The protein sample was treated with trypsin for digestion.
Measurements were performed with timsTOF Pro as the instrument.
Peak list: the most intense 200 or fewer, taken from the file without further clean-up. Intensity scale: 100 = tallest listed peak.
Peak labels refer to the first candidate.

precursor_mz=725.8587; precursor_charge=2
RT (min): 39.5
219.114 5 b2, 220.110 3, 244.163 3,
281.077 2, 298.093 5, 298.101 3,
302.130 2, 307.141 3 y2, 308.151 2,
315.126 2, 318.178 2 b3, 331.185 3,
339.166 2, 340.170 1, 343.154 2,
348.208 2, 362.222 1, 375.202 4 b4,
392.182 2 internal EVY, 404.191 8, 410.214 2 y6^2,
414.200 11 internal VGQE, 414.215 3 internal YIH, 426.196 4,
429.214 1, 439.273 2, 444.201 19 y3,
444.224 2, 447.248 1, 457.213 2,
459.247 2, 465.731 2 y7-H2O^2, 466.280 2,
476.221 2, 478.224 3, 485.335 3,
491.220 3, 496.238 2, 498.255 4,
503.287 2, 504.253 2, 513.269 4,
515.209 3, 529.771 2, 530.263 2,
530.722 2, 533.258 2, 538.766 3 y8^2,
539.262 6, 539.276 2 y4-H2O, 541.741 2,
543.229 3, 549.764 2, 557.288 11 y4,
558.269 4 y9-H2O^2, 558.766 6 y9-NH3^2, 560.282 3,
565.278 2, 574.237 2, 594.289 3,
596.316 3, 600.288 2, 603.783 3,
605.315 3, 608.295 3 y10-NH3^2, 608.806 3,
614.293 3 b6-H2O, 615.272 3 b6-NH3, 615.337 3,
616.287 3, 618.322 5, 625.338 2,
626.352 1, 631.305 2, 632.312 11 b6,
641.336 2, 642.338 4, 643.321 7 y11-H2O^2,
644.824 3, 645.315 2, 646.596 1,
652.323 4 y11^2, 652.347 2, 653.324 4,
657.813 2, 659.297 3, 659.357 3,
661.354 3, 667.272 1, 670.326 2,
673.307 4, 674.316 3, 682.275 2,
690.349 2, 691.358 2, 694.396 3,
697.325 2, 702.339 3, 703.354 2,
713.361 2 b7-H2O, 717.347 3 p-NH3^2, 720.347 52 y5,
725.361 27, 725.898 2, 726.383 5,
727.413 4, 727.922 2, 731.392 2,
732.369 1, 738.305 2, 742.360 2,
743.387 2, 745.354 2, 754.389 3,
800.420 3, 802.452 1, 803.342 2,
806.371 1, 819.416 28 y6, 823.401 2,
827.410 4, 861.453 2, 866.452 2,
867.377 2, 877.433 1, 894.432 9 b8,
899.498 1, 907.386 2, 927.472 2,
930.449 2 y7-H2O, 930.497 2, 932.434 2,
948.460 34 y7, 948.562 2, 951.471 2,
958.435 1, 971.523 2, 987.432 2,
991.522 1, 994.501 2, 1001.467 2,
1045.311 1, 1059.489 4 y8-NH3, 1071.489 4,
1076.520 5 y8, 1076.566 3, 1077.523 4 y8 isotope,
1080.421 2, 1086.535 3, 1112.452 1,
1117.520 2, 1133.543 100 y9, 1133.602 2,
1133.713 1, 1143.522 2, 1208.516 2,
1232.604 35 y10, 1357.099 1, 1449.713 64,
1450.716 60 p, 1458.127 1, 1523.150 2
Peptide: FAVGQEVYIHC[Carbamidomethyl]K
Certainty: secure, 99%
Lower-ranked matches: nothing close
Formula: C66H99N17O18S
Precursor error: -3.2 ppm
Bond coverage: 10 of 11
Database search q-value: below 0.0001
Observed mass: 1449.703 Da
Order taken from the database: C11-K12